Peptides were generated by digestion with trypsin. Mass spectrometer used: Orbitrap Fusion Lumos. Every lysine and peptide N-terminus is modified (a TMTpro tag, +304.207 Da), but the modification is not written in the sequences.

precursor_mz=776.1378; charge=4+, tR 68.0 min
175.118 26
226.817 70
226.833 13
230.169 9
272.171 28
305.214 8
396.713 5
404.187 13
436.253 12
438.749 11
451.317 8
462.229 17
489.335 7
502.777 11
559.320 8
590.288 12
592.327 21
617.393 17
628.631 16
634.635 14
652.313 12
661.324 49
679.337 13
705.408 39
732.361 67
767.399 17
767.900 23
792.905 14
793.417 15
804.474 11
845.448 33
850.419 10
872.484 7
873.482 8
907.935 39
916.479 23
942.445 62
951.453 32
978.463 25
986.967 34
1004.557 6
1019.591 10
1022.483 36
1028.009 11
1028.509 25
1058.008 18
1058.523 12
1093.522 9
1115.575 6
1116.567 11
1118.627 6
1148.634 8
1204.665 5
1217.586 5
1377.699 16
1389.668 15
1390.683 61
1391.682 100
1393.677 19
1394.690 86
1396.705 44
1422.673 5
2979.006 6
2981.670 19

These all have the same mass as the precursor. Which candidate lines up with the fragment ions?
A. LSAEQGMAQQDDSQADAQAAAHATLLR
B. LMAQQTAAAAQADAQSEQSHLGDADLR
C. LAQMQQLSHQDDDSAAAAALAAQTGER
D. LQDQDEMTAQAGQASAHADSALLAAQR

Candidate C, LAQMQQLSHQDDDSAAAAALAAQTGER.

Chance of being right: 0.99
Ions assigned: 175.12: y1 +R | 462.23: y4 +TGE | 590.29: y5 +Q | 661.32: y6 +A | 732.36: y7 +A | 845.45: y8 +L | 916.48: y9 +A | 489.34: b2 +LA | 617.39: b3 +Q | 1004.56: b6 +MQQ | 1204.67: b8 +LS | 792.91: b11^2 +HQD | 850.42: b12^2 +D | 907.94: b13^2 +D | 951.45: b14^2 +S | 986.97: b15^2 +A | 1022.48: b16^2 +A | 1058.01: b17^2 +A | 1093.52: b18^2 +A | 942.45: b14-18^2 | 978.46: b15-17^2 | 1390.68: b25-18^2 | 305.21: tag ion